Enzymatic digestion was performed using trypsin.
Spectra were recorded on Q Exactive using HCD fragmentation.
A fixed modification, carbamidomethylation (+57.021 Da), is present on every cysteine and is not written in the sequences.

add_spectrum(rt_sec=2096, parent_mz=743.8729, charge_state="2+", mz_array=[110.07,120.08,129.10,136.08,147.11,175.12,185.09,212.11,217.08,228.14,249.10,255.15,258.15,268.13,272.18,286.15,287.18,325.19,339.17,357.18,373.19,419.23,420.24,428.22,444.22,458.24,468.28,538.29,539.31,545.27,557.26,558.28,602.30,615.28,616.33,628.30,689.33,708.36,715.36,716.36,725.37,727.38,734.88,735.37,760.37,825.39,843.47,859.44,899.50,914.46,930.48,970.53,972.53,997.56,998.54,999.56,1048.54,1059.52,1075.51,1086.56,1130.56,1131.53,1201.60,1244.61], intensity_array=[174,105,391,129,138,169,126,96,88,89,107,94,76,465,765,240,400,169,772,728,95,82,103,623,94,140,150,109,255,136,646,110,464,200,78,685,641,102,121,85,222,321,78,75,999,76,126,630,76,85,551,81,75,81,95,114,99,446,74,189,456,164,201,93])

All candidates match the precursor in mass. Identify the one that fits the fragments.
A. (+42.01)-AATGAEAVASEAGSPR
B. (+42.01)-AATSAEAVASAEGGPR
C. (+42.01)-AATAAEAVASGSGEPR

Final answer: C, (+42.01)-AATAAEAVASGSGEPR.

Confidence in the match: 99%
Fragment ions: y1 (175.12), y2 (272.18), y4 (458.24), y5 (545.27), y6 (602.30), y7 (689.33), y8 (760.37), y9 (859.44), y10 (930.48), y11 (1059.52), y12 (1130.56), y13 (1201.60), b2 (185.09), b3 (286.15), b4 (357.18), b5 (428.22), b6 (557.26), b7 (628.30), b8 (727.38), y2-17 (255.15), b3-18 (268.13), b4-18 (339.17), a3 (258.15)